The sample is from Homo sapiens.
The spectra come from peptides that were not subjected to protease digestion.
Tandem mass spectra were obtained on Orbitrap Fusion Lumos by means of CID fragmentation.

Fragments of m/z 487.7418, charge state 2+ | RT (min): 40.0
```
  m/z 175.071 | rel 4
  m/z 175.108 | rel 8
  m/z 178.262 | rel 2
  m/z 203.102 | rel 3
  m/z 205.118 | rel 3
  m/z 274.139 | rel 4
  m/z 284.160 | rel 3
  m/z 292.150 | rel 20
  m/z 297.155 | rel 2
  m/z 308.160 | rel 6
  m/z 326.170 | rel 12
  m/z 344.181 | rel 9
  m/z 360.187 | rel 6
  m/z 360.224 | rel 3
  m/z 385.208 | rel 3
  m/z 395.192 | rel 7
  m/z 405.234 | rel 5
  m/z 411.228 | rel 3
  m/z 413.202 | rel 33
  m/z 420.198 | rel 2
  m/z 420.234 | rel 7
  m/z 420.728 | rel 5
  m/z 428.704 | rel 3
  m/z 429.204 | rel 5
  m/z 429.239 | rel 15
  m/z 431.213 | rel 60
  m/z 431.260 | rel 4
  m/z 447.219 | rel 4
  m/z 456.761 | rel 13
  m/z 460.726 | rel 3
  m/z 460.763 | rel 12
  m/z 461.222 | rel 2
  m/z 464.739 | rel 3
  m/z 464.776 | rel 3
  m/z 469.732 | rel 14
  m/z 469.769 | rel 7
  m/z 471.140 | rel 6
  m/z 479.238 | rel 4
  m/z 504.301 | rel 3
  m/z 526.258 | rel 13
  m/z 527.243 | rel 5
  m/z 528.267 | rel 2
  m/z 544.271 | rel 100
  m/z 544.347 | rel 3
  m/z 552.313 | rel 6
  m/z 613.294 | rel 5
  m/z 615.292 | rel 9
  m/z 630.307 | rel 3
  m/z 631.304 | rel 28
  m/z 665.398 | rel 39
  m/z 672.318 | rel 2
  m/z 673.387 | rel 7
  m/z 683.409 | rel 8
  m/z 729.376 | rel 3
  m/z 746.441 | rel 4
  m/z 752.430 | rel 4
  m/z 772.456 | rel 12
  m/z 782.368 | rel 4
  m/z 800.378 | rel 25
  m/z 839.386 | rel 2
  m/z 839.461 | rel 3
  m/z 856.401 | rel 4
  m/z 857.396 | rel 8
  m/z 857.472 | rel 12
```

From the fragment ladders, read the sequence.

In neutral form, the 2+ precursor at m/z 487.7418 has a mass of 973.469 Da.

y series, C-terminal end first, starting from the mass of water plus a proton (19.018):
y ion 175.108: +156.090 = possibly R, or G + V
y ion 360.187: +185.079 = possibly A + N, or G + Q
y ion 447.219: +87.032 = S
y ion 544.271: +97.052 = P
y ion 631.304: +87.033 = S
Going from the last y ion to the whole peptide (MH+): 343.17 = an unassigned stretch

b-ion series, N-terminus onward, starting at 1.007 (a proton):
b ion 344.181: +343.174 = an unassigned stretch
b ion 431.213: +87.032 = S
b ion 528.267: +97.054 = P
b ion 615.292: +87.025 = S
b ion 672.318: +57.026 = G
b ion 800.378: +128.060 = Q
b ion 857.396: +57.018 = G
End of the b ladder to MH+ - H2O: 99.07 = V

The steps fix (343.174 Da)SPSGQGV, where a mass stands for residues that they leave open.

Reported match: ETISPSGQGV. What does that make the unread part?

343.174 Da is ETI, whose residues add up to 343.174.
Peptide mass: 973.472 Da (calculated).

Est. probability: 99%
Explained peaks: 175.11 = y2+, 203.10 = a2+, 326.17 = b3-H2O+, 344.18 = b3+, 360.19 = y4+, 385.21 = int. ISPS, 413.20 = b4-H2O+, 429.20 = y5-H2O+, 431.21 = b4+, 447.22 = y5+, 526.26 = y6-H2O+, 527.24 = y6-NH3+, 528.27 = b5+, 544.27 = y6+, 613.29 = y7-H2O+, 615.29 = b6+, 631.30 = y7+, 672.32 = b7+, 782.37 = b8-H2O+, 800.38 = b8+, 839.39 = b9-H2O+, 857.40 = b9+
Probable co-eluting peptide: EVNKVISSV/2 at m/z 487.78, with 205.12 = y2+, 292.15 = y3+, 405.23 = y4+, 504.30 = y5+, 683.41 = b6+, 746.44 = y7+, 857.47 = b8+